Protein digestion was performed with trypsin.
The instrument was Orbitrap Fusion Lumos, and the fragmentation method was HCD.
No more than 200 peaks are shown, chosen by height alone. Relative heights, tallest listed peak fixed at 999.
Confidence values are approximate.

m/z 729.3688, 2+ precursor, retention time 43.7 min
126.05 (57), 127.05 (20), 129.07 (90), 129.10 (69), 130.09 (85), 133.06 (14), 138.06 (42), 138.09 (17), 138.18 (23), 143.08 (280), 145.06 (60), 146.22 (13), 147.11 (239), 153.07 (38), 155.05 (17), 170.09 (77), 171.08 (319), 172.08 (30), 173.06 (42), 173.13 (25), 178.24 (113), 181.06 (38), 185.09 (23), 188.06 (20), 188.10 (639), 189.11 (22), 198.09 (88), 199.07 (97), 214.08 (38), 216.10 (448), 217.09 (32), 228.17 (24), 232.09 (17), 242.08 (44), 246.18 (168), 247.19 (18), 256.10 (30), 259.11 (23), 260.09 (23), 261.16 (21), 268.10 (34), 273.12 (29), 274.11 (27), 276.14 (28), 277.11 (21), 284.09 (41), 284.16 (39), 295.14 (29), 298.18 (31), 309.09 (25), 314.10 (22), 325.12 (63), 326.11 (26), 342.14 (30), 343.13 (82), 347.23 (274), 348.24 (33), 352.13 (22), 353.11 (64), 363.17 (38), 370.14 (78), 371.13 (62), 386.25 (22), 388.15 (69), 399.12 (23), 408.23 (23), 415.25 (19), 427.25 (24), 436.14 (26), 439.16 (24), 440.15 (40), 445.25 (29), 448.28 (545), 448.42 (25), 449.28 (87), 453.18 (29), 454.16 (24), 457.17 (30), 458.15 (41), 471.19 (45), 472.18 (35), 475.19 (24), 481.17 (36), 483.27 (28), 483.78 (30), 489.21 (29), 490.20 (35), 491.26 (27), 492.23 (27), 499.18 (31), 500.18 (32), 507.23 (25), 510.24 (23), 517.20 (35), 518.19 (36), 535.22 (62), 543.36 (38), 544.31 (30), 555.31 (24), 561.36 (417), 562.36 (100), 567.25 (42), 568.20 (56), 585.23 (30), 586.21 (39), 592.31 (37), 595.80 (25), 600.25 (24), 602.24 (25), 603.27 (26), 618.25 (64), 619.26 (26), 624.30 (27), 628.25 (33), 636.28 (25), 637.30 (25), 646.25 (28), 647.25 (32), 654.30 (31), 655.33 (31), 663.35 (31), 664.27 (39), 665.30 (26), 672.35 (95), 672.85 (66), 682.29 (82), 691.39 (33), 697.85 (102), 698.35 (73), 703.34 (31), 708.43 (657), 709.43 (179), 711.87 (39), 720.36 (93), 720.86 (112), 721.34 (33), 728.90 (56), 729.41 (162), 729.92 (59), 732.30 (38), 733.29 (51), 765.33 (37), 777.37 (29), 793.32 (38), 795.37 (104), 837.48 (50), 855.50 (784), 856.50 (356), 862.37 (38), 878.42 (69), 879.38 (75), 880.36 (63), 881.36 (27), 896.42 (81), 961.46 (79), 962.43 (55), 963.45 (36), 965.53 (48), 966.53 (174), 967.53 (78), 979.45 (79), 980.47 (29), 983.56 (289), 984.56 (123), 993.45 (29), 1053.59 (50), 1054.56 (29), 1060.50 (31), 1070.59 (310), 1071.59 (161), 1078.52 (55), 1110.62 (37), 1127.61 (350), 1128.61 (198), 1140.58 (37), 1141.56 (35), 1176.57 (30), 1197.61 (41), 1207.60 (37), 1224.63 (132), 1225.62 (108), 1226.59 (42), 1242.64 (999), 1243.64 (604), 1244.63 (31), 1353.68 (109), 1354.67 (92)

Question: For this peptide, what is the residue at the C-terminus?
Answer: K, lysine.

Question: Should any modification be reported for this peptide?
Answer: No, none to report.

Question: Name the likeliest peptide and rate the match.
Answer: DTNGSQFFLTTVK
Confidence: 0.99

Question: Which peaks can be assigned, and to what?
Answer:
| m/z | ion |
|---|---|
| 127.05 | int GS-H2O |
| 129.10 | y1-H2O |
| 130.09 | y1-NH3 |
| 145.06 | int GS |
| 147.11 | y1 |
| 188.10 | int TN-CO |
| 189.11 | int TN-CO isotope |
| 198.09 | int TN-H2O |
| 199.07 | b2-H2O |
| 216.10 | int TN |
| 228.17 | y2-H2O |
| 246.18 | y2 |
| 247.19 | y2 isotope |
| 259.11 | int NGS |
| 261.16 | int FL |
| 273.12 | int TNG |
| 276.14 | int QF |
| 295.14 | int FF |
| 314.10 | b3-NH3 |
| 347.23 | y3 |
| 348.24 | y3 isotope |
| 363.17 | int SQF |
| 370.14 | b4-H2O |
| 388.15 | b4 |
| 408.23 | int FFL |
| 448.28 | y4 |
| 449.28 | y4 isotope |
| 457.17 | b5-H2O |
| 458.15 | b5-NH3 |
| 483.27 | y8-H2O++ |
| 483.78 | y8-NH3++ |
| 555.31 | y10-H2O++ |
| 561.36 | y5 |
| 585.23 | b6-H2O |
| 586.21 | b6-NH3 |
| 708.43 | y6 |
| 709.43 | y6 isotope |
| 720.36 | parent-H2O++ |
| 720.86 | parent-NH3++ |
| 732.30 | b7-H2O |
| 733.29 | b7-NH3 |
| 837.48 | y7-H2O |
| 855.50 | y7 |
| 856.50 | y7 isotope |
| 966.53 | y8-NH3 |
| 967.53 | y8-NH3 isotope |
| 983.56 | y8 |
| 984.56 | y8 isotope |
| 1070.59 | y9 |
| 1071.59 | y9 isotope |
| 1127.61 | y10 |
| 1128.61 | y10 isotope |
| 1224.63 | y11-NH3 |
| 1225.62 | y11-NH3 isotope |